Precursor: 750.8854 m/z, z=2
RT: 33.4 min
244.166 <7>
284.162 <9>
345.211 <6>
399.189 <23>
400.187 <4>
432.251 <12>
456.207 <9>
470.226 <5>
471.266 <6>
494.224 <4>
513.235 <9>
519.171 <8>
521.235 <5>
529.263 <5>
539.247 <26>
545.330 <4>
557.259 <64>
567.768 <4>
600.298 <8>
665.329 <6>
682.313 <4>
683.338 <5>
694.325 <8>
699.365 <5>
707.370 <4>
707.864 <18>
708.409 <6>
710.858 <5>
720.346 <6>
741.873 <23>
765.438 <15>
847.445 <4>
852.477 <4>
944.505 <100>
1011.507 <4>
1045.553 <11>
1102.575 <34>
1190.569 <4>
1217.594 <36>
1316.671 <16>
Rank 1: SPVN(deam)GTPSSQLSTPK 99%
Calculated monoisotopic mass: 1499.7468 Da
Error: +6.3 ppm
Share of listed intensity explained: 76%
From protein: Isoform 3 of Serine/threonine-protein kinase DCLK2 (DCLK2, Q8N568-3)
Protein positions: 336-350
Residues whose order the peaks leave open: S8-Q10, P14-K15
Peak labels: 244.166 [y2]; 345.211 [y3]; 432.251 [y4]; 545.330 [y5]; 847.445 [y8]; 944.505 [y9]; 1045.553 [y10]; 1102.575 [y11]; 1217.594 [y12]; 1316.671 [y13]; 707.370 [y14++]; 284.162 [b3]; 399.189 [b4]; 456.207 [b5]; 557.259 [b6]; 600.298 [y12-H2O++]; 539.247 [b6-H2O]; 529.263 [a6]; 741.873 [precursor-H2O++]; 470.226 [int(PVN(deam)GT)]

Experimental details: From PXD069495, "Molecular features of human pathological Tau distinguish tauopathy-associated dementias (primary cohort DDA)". The sample was sourced from Homo sapiens. Experimental condition: material: cerebral cortex; clinical group: chronic traumatic encephalopathy; extract: sarkosyl-insoluble fraction. Digestion of the proteins employed trypsin. For these measurements the instrument was timsTOF Pro.